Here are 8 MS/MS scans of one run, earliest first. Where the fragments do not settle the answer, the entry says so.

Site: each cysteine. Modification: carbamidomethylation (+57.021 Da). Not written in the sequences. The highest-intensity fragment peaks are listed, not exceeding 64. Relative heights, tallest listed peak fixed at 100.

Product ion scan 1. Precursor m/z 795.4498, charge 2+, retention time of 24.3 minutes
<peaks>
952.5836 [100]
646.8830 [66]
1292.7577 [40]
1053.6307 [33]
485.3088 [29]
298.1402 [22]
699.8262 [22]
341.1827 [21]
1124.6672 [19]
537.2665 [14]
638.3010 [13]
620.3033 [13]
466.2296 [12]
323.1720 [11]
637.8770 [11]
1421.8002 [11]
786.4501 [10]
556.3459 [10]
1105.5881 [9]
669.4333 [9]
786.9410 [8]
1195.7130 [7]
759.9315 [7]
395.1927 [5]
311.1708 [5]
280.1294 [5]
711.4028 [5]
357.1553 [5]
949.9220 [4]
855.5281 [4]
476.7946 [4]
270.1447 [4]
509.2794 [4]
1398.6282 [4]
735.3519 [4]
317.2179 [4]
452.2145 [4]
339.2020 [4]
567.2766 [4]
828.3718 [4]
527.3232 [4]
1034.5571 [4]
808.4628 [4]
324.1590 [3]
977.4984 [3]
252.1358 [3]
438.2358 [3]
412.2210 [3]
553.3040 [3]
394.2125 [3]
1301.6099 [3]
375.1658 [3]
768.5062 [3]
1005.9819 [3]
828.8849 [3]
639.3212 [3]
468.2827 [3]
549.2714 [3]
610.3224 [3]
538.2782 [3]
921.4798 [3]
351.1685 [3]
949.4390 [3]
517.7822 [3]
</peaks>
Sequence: APEPAATPSVLAPAVAK
Match confidence: 99%
Assignments:
<peaks>
952.5836 [100] "y10"
646.8830 [66] "y14++"
1292.7577 [40] "y14"
1053.6307 [33] "y11"
485.3088 [29] "y5"
298.1402 [22] "b3"
699.8262 [22] "none"
341.1827 [21] "internal-PAAT"
1124.6672 [19] "y12"
537.2665 [14] "b6"
638.3010 [13] "none"
620.3033 [13] "b7-H2O"
466.2296 [12] "b5"
323.1720 [11] "none"
637.8770 [11] "y14-H2O++"
1421.8002 [11] "y15"
786.4501 [10] "precursor-H2O++"
556.3459 [10] "y6"
1105.5881 [9] "b12"
669.4333 [9] "y7"
786.9410 [8] "precursor-NH3++"
1195.7130 [7] "y13"
759.9315 [7] "y16++"
395.1927 [5] "b4"
311.1708 [5] "none"
280.1294 [5] "b3-H2O"
711.4028 [5] "y15++"
357.1553 [5] "none"
949.9220 [4] "none"
855.5281 [4] "y9"
476.7946 [4] "y10++"
270.1447 [4] "a3"
509.2794 [4] "none"
1398.6282 [4] "none"
735.3519 [4] "none"
317.2179 [4] "y3"
452.2145 [4] "none"
339.2020 [4] "internal-APAV"
567.2766 [4] "internal-PEPAAT"
828.3718 [4] "none"
527.3232 [4] "y11++"
1034.5571 [4] "b11"
808.4628 [4] "none"
324.1590 [3] "none"
977.4984 [3] "none"
252.1358 [3] "none"
438.2358 [3] "a5"
412.2210 [3] "none"
553.3040 [3] "none"
394.2125 [3] "none"
1301.6099 [3] "none"
375.1658 [3] "none"
768.5062 [3] "none"
1005.9819 [3] "none"
828.8849 [3] "none"
639.3212 [3] "none"
468.2827 [3] "y5-NH3"
549.2714 [3] "none"
610.3224 [3] "none"
538.2782 [3] "none"
921.4798 [3] "none"
351.1685 [3] "none"
949.4390 [3] "none"
517.7822 [3] "none"
</peaks>

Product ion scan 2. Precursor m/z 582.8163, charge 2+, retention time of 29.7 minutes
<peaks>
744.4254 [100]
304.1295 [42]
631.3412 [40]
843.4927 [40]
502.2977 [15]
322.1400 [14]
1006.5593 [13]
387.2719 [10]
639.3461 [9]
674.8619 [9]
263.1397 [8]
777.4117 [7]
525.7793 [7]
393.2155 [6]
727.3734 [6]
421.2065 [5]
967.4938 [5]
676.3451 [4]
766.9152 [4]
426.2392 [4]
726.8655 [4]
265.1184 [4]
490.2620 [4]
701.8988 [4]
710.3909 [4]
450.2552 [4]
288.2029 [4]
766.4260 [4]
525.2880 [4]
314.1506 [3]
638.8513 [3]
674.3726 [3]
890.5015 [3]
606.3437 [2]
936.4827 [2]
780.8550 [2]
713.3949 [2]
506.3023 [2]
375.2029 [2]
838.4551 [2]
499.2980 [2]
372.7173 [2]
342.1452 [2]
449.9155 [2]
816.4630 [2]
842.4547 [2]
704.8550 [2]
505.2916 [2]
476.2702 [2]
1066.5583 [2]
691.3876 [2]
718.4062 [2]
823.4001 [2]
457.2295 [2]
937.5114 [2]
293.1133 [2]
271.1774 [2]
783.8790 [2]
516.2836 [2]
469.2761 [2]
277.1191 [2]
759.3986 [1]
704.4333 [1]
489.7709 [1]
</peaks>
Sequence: GTYVLEDVLR
Match confidence: 99%
Assignments:
<peaks>
744.4254 [100] "y6"
304.1295 [42] "b3-H2O"
631.3412 [40] "y5"
843.4927 [40] "y7"
502.2977 [15] "y4"
322.1400 [14] "b3"
1006.5593 [13] "y8"
387.2719 [10] "y3"
639.3461 [9] "none"
674.8619 [9] "none"
263.1397 [8] "internal-YV"
777.4117 [7] "none"
525.7793 [7] "none"
393.2155 [6] "a4"
727.3734 [6] "none"
421.2065 [5] "b4"
967.4938 [5] "none"
676.3451 [4] "none"
766.9152 [4] "none"
426.2392 [4] "none"
726.8655 [4] "none"
265.1184 [4] "internal-TY"
490.2620 [4] "none"
701.8988 [4] "none"
710.3909 [4] "none"
450.2552 [4] "none"
288.2029 [4] "y2"
766.4260 [4] "none"
525.2880 [4] "none"
314.1506 [3] "none"
638.8513 [3] "none"
674.3726 [3] "none"
890.5015 [3] "none"
606.3437 [2] "none"
936.4827 [2] "none"
780.8550 [2] "none"
713.3949 [2] "none"
506.3023 [2] "none"
375.2029 [2] "none"
838.4551 [2] "none"
499.2980 [2] "none"
372.7173 [2] "y6++"
342.1452 [2] "none"
449.9155 [2] "none"
816.4630 [2] "none"
842.4547 [2] "none"
704.8550 [2] "none"
505.2916 [2] "none"
476.2702 [2] "none"
1066.5583 [2] "none"
691.3876 [2] "none"
718.4062 [2] "none"
823.4001 [2] "none"
457.2295 [2] "internal-VLED"
937.5114 [2] "none"
293.1133 [2] "none"
271.1774 [2] "y2-NH3"
783.8790 [2] "none"
516.2836 [2] "b5-H2O"
469.2761 [2] "none"
277.1191 [2] "none"
759.3986 [1] "none"
704.4333 [1] "none"
489.7709 [1] "none"
</peaks>

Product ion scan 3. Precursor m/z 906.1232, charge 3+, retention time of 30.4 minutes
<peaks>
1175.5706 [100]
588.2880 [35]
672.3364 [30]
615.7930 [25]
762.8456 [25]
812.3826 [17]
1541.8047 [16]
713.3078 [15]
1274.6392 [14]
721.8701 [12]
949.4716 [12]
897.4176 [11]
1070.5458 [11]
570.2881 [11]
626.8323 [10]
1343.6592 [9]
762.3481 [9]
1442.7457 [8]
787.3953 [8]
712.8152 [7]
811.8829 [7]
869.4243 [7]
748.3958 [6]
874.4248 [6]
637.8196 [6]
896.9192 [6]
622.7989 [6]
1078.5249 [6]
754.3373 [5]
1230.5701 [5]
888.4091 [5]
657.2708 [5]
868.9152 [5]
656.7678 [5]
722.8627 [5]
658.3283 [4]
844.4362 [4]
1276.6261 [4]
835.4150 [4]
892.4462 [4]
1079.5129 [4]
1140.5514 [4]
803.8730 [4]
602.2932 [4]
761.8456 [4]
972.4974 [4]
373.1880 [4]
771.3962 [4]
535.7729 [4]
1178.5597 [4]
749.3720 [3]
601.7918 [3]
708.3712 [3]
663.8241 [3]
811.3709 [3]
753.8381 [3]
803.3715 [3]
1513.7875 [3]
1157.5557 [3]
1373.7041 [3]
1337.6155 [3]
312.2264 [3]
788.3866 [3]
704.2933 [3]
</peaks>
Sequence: VSDRLTDSPVCLVVPEGGSPAYLER
Match confidence: 99%
Assignments:
<peaks>
1175.5706 [100] "y11"
588.2880 [35] "y11++"
672.3364 [30] "b12++"
615.7930 [25] "b11++"
762.8456 [25] "none"
812.3826 [17] "none"
1541.8047 [16] "b14"
713.3078 [15] "none"
1274.6392 [14] "y12"
721.8701 [12] "b13++"
949.4716 [12] "y9"
897.4176 [11] "none"
1070.5458 [11] "b10"
570.2881 [11] "none"
626.8323 [10] "none"
1343.6592 [9] "b12"
762.3481 [9] "none"
1442.7457 [8] "b13"
787.3953 [8] "b7"
712.8152 [7] "none"
811.8829 [7] "none"
869.4243 [7] "none"
748.3958 [6] "y6"
874.4248 [6] "b8"
637.8196 [6] "y12++"
896.9192 [6] "none"
622.7989 [6] "none"
1078.5249 [6] "y10"
754.3373 [5] "none"
1230.5701 [5] "b11"
888.4091 [5] "none"
657.2708 [5] "none"
868.9152 [5] "none"
656.7678 [5] "none"
722.8627 [5] "none"
658.3283 [4] "none"
844.4362 [4] "none"
1276.6261 [4] "none"
835.4150 [4] "y7"
892.4462 [4] "y8"
1079.5129 [4] "none"
1140.5514 [4] "none"
803.8730 [4] "none"
602.2932 [4] "none"
761.8456 [4] "none"
972.4974 [4] "none"
373.1880 [4] "internal-VCL"
771.3962 [4] "b14++"
535.7729 [4] "b10++"
1178.5597 [4] "none"
749.3720 [3] "none"
601.7918 [3] "none"
708.3712 [3] "none"
663.8241 [3] "b12-NH3++"
811.3709 [3] "none"
753.8381 [3] "none"
803.3715 [3] "none"
1513.7875 [3] "none"
1157.5557 [3] "y11-H2O"
1373.7041 [3] "y13"
1337.6155 [3] "none"
312.2264 [3] "internal-LVV"
788.3866 [3] "none"
704.2933 [3] "none"
</peaks>

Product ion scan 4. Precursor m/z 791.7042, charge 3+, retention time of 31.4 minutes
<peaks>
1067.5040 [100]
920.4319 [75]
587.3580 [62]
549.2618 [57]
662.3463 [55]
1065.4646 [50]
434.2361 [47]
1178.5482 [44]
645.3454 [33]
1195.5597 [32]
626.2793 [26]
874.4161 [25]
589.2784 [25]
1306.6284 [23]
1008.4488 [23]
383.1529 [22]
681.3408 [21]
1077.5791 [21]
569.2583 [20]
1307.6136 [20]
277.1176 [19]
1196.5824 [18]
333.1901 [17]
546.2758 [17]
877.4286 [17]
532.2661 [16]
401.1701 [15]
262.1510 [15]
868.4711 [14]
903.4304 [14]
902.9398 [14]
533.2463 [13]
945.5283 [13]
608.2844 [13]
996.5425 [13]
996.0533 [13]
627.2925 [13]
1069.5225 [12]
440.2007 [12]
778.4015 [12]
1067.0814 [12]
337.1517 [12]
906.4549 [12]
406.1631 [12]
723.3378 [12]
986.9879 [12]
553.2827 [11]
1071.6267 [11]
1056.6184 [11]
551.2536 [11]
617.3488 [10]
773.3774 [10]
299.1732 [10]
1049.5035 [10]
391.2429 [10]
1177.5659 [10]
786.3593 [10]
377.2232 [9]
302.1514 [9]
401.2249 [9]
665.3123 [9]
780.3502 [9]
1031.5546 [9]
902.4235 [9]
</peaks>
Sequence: EVGDPAGPPGMGLQFEELDTASR
Match confidence: 99%
Assignments:
<peaks>
1067.5040 [100] "y9"
920.4319 [75] "y8"
587.3580 [62] "none"
549.2618 [57] "y5"
662.3463 [55] "y6"
1065.4646 [50] "b12"
434.2361 [47] "y4"
1178.5482 [44] "b13"
645.3454 [33] "none"
1195.5597 [32] "y10"
626.2793 [26] "b7"
874.4161 [25] "y16++"
589.2784 [25] "y10-H2O++"
1306.6284 [23] "b14"
1008.4488 [23] "b11"
383.1529 [22] "b4-H2O"
681.3408 [21] "none"
1077.5791 [21] "none"
569.2583 [20] "b6"
1307.6136 [20] "none"
277.1176 [19] "internal-FE"
1196.5824 [18] "none"
333.1901 [17] "y3"
546.2758 [17] "none"
877.4286 [17] "none"
532.2661 [16] "none"
401.1701 [15] "b4"
262.1510 [15] "y2"
868.4711 [14] "none"
903.4304 [14] "none"
902.9398 [14] "y17++"
533.2463 [13] "none"
945.5283 [13] "none"
608.2844 [13] "none"
996.5425 [13] "none"
996.0533 [13] "none"
627.2925 [13] "none"
1069.5225 [12] "none"
440.2007 [12] "internal-PPGMG"
778.4015 [12] "none"
1067.0814 [12] "none"
337.1517 [12] "none"
906.4549 [12] "none"
406.1631 [12] "internal-FEE"
723.3378 [12] "b8"
986.9879 [12] "y19++"
553.2827 [11] "internal-PPGMGL"
1071.6267 [11] "none"
1056.6184 [11] "none"
551.2536 [11] "b6-H2O"
617.3488 [10] "none"
773.3774 [10] "y7-H2O"
299.1732 [10] "internal-GLQ"
1049.5035 [10] "y9-H2O"
391.2429 [10] "none"
1177.5659 [10] "y10-H2O"
786.3593 [10] "none"
377.2232 [9] "none"
302.1514 [9] "internal-MGL"
401.2249 [9] "none"
665.3123 [9] "none"
780.3502 [9] "none"
1031.5546 [9] "none"
902.4235 [9] "y8-H2O"
</peaks>

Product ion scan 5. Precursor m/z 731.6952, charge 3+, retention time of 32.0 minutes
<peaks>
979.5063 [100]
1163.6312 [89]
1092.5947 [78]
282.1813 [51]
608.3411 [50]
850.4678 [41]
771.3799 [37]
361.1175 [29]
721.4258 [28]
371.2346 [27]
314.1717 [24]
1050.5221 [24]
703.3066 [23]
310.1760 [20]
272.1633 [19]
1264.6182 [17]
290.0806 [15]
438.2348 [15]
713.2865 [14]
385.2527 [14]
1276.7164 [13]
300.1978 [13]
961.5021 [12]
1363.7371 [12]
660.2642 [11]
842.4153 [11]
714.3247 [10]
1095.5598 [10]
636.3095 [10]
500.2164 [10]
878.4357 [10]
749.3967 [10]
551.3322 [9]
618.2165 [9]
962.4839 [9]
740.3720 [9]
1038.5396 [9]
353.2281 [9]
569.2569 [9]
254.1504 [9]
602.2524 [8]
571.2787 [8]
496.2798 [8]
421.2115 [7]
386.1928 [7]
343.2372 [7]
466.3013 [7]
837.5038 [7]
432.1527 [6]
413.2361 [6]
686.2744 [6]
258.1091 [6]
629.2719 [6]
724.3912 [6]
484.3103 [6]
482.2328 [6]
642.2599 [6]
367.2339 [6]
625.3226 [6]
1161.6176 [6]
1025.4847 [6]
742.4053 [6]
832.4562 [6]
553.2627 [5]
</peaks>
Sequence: SISDDPVPMGVGPVAPSWEPR
Match confidence: 90%
Assignments:
<peaks>
979.5063 [100] "none"
1163.6312 [89] "none"
1092.5947 [78] "none"
282.1813 [51] "none"
608.3411 [50] "none"
850.4678 [41] "none"
771.3799 [37] "y6"
361.1175 [29] "none"
721.4258 [28] "none"
371.2346 [27] "none"
314.1717 [24] "none"
1050.5221 [24] "none"
703.3066 [23] "none"
310.1760 [20] "none"
272.1633 [19] "none"
1264.6182 [17] "none"
290.0806 [15] "none"
438.2348 [15] "none"
713.2865 [14] "none"
385.2527 [14] "none"
1276.7164 [13] "none"
300.1978 [13] "none"
961.5021 [12] "none"
1363.7371 [12] "none"
660.2642 [11] "none"
842.4153 [11] "y7"
714.3247 [10] "b7"
1095.5598 [10] "y10"
636.3095 [10] "none"
500.2164 [10] "none"
878.4357 [10] "none"
749.3967 [10] "none"
551.3322 [9] "none"
618.2165 [9] "none"
962.4839 [9] "none"
740.3720 [9] "y14++"
1038.5396 [9] "y9"
353.2281 [9] "none"
569.2569 [9] "none"
254.1504 [9] "none"
602.2524 [8] "none"
571.2787 [8] "none"
496.2798 [8] "none"
421.2115 [7] "none"
386.1928 [7] "y6++"
343.2372 [7] "none"
466.3013 [7] "none"
837.5038 [7] "none"
432.1527 [6] "none"
413.2361 [6] "none"
686.2744 [6] "none"
258.1091 [6] "none"
629.2719 [6] "none"
724.3912 [6] "none"
484.3103 [6] "none"
482.2328 [6] "none"
642.2599 [6] "none"
367.2339 [6] "none"
625.3226 [6] "none"
1161.6176 [6] "none"
1025.4847 [6] "none"
742.4053 [6] "none"
832.4562 [6] "none"
553.2627 [5] "none"
</peaks>
Probably mixed in: VSIALEELGLQYK [z=2] - y2 310.1760, y3 438.2348, b5 484.3103, y5 608.3411, y6 721.4258, y7 850.4678, y8 979.5063, y9 1092.5947, y10 1163.6312, y11 1276.7164

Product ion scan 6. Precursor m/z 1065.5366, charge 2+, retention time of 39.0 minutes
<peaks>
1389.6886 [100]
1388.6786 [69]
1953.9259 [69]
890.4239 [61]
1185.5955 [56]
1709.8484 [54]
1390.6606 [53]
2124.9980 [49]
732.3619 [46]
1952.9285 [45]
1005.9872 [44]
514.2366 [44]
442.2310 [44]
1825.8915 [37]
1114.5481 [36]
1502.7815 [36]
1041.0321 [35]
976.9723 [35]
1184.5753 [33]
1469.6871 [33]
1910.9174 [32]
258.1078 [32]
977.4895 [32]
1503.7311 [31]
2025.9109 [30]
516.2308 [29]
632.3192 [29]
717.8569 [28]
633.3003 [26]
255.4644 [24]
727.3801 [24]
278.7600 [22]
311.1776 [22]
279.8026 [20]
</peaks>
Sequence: SLEDALLGFAGCAVVISHDR
Match confidence: 90%
Assignments:
<peaks>
1389.6886 [100] "y13 13C"
1388.6786 [69] "y13"
1953.9259 [69] "none"
890.4239 [61] "none"
1185.5955 [56] "none"
1709.8484 [54] "none"
1390.6606 [53] "none"
2124.9980 [49] "none"
732.3619 [46] "none"
1952.9285 [45] "none"
1005.9872 [44] "none"
514.2366 [44] "y4"
442.2310 [44] "none"
1825.8915 [37] "none"
1114.5481 [36] "none"
1502.7815 [36] "none"
1041.0321 [35] "none"
976.9723 [35] "none"
1184.5753 [33] "y11"
1469.6871 [33] "none"
1910.9174 [32] "none"
258.1078 [32] "none"
977.4895 [32] "none"
1503.7311 [31] "b15"
2025.9109 [30] "none"
516.2308 [29] "b5"
632.3192 [29] "none"
717.8569 [28] "none"
633.3003 [26] "none"
255.4644 [24] "none"
727.3801 [24] "none"
278.7600 [22] "none"
311.1776 [22] "none"
279.8026 [20] "none"
</peaks>

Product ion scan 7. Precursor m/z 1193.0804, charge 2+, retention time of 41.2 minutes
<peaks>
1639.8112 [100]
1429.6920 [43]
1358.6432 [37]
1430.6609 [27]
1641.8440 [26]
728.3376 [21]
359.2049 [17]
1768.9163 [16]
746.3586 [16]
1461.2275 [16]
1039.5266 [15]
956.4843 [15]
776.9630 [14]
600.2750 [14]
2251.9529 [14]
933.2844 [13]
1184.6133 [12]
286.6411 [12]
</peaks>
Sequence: EGGFLNQPIAGFDSEFFGLSPR
Match confidence: 60%
Assignments:
<peaks>
1639.8112 [100] "y15"
1429.6920 [43] "y13"
1358.6432 [37] "y12"
1430.6609 [27] "none"
1641.8440 [26] "none"
728.3376 [21] "b7-H2O"
359.2049 [17] "y3"
1768.9163 [16] "none"
746.3586 [16] "b7"
1461.2275 [16] "none"
1039.5266 [15] "y9"
956.4843 [15] "b9"
776.9630 [14] "none"
600.2750 [14] "b6-H2O"
2251.9529 [14] "none"
933.2844 [13] "none"
1184.6133 [12] "none"
286.6411 [12] "none"
</peaks>

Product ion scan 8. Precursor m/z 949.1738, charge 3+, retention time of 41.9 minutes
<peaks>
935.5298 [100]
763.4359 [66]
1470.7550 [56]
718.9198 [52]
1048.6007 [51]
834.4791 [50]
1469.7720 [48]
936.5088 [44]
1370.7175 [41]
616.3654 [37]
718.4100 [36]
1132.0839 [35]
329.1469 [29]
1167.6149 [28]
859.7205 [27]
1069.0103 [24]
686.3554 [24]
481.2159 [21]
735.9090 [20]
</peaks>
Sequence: ALLDVASEAGRTDAVAEQLTAFADVIAK
Match confidence: 90%
Assignments:
<peaks>
935.5298 [100] "y9"
763.4359 [66] "y7"
1470.7550 [56] "none"
718.9198 [52] "none"
1048.6007 [51] "y10"
834.4791 [50] "y8"
1469.7720 [48] "b15"
936.5088 [44] "none"
1370.7175 [41] "b14"
616.3654 [37] "y6"
718.4100 [36] "none"
1132.0839 [35] "y22++"
329.1469 [29] "internal-AEQ"
1167.6149 [28] "y23++"
859.7205 [27] "none"
1069.0103 [24] "none"
686.3554 [24] "none"
481.2159 [21] "none"
735.9090 [20] "none"
</peaks>

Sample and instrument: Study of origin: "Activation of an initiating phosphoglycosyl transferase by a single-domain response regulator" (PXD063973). Organism(s): Myxococcus xanthus DK 1622. Recorded for this sample: strain: DK1622 background; material: cells. Proteins were proteolysed with trypsin. The mass spectrometer used was Orbitrap Exploris 480, with HCD as the fragmentation method.